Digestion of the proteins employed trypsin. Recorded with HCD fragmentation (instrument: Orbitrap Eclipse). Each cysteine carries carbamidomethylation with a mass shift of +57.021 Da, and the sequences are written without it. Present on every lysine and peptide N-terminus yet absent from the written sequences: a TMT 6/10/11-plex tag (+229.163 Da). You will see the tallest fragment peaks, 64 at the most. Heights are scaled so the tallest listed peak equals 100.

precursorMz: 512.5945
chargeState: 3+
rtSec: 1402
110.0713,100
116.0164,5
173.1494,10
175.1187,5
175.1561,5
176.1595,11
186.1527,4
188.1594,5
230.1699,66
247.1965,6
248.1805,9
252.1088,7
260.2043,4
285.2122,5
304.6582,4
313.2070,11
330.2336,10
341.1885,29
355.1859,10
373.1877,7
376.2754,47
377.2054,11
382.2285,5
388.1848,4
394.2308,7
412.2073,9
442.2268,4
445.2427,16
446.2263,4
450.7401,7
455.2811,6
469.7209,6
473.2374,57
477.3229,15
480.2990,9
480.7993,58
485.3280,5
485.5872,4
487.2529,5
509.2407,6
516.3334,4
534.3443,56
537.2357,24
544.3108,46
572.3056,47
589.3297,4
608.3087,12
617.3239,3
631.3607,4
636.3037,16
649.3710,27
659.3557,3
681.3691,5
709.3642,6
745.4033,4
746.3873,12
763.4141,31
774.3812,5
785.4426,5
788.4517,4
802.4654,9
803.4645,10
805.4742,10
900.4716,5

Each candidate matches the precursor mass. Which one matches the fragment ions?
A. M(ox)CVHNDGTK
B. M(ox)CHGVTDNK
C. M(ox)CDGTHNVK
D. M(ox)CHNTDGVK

(A)
In terms of matched b and y ions, the counts are 10 for A, 4 for B, 3 for C and 3 for D.

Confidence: 99%
Explained peaks: immonium H 110.07 | cleaved tag 230.17 | int HN 252.11 | y1 376.28 | b1 377.21 | y6-NH3²⁺ 442.23 | y6²⁺ 450.74 | b2-CH4SO 473.24 | y2 477.32 | a2 509.24 | y3-H2O 516.33 | y3 534.34 | b2 537.24 | b3-CH4SO 572.31 | a3 608.31 | y4-H2O 631.36 | b3 636.30 | y4 649.37 | b4-CH4SO 709.36 | y5-H2O 745.40 | y5-NH3 746.39 | y5 763.41 | y6 900.47